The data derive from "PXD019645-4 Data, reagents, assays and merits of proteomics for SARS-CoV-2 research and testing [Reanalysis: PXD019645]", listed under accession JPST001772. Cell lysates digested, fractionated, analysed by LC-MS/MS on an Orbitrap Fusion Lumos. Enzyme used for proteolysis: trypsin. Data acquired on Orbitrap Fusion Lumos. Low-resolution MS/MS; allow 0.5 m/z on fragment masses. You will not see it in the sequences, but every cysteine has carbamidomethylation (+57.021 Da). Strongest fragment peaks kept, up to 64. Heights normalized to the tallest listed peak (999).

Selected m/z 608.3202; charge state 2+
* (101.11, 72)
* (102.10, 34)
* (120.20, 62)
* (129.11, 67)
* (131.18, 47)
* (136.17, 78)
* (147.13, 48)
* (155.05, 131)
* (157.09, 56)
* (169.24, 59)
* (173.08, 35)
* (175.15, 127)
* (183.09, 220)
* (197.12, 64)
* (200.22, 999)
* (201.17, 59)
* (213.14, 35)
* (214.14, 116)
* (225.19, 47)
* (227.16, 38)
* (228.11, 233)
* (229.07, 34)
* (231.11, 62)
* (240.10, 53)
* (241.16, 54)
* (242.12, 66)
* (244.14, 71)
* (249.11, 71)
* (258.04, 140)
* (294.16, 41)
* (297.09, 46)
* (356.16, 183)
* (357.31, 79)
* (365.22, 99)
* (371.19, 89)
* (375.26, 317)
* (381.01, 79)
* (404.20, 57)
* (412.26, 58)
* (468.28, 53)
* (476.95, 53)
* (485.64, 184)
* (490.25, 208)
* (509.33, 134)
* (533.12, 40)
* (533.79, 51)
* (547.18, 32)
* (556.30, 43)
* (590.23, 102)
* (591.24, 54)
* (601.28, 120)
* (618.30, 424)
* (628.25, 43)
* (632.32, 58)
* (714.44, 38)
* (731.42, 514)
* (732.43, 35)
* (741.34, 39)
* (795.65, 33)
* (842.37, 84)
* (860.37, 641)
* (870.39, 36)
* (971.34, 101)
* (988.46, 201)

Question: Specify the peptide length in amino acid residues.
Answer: The peptide is 10 residues long.

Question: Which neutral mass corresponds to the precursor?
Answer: The value is 1214.626 Da, the product of (m/z − 1.00728) and 2.

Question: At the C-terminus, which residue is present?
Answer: That is arginine (R).

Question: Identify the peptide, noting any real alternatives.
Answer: NLQELQDSIR
Probability: 0.99
Other contenders: none in contention

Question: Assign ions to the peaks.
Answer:
157.09: y1-18
175.15: y1
200.22: a2
228.11: b2
356.16: b3
375.26: y3
468.28: b4-17
490.25: y4
601.28: y5-17
618.30: y5
714.44: y6-17
731.42: y6
732.43: y6 M+1
842.37: y7-18
860.37: y7
988.46: y8